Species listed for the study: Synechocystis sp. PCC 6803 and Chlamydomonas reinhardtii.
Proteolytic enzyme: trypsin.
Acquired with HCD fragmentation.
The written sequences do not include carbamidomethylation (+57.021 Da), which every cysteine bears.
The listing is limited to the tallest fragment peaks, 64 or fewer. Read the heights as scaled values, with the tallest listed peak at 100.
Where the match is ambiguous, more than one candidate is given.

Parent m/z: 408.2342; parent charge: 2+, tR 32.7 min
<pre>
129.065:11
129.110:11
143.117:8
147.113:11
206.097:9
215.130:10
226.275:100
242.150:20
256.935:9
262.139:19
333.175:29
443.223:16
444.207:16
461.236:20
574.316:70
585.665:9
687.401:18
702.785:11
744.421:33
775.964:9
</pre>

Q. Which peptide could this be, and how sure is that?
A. QLLQADK - 0.99

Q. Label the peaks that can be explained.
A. y1 147.113, y2 262.139, y3 333.175, y4 461.236, y5 574.316, y6 687.401, b2 242.150, y4-18 443.223, y4-17 444.207

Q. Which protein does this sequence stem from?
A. Dynein regulatory complex protein 1 (DRC1, P0DL09, Chlamydomonas reinhardtii), residues 391 to 397.

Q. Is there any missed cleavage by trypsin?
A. Count: 0.